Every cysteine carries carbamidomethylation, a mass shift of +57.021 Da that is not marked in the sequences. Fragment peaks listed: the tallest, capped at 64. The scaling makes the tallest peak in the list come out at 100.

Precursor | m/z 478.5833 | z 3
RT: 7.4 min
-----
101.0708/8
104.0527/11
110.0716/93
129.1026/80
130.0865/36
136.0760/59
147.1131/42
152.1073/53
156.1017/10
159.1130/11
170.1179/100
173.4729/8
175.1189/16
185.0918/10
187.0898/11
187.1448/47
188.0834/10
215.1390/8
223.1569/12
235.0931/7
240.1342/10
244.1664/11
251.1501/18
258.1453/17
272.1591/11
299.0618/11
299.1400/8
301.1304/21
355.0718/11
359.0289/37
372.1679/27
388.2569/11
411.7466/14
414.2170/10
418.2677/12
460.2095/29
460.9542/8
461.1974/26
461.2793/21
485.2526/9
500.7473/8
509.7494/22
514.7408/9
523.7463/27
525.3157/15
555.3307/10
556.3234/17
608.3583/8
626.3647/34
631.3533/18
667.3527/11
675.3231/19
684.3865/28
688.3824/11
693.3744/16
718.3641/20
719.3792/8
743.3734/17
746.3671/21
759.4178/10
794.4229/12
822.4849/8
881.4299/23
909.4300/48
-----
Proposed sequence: RCGSK(hib)AYHLQK
ID confidence: very likely
Modifications: hydroxyisobutyrylation on K5 | Monoisotopic mass: 1432.7245 Da | Intensity explained: 45% | Bonds covered: 6 of 10 | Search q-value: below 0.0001 | From protein: Large ribosomal subunit protein eL37 (Rpl37, Q9D823) | Location: 21-31 | Taxon: Mus musculus | Neutral mass: 1432.728 Da
Fragment assignments:
147.1131: y1
388.2569: y3
525.3157: y4
688.3824: y5
759.4178: y6
461.1974: b4
675.3231: b5
746.3671: b6
909.4300: b7
523.7463: b8++
129.1026: y1-H2O
130.0865: y1-NH3
258.1453: y2-NH3
514.7408: b8-H2O++
718.3641: a6
881.4299: a7
372.1679: int(AYH)
414.2170: int(YHL)
485.2526: int(AYHL)
101.0708: Q immonium
110.0716: H immonium
136.0760: Y immonium

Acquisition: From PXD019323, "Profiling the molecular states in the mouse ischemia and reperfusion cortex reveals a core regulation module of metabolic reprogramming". Species sampled: Mus musculus. The study examines how lactate accumulating during the ischemia stage of ischemic stroke affects brain injury through protein lysine lactylation. Label-free proteome and lactylproteome profiling compared mouse ischemic cortex from sham mice, mice after 6 h ischemia, and mice after 1.5 h ischemia plus 24 h reperfusion, with three replicates per group. Peptides were generated by digestion with trypsin. Fragment spectra were generated by HCD and measured on Q Exactive Plus.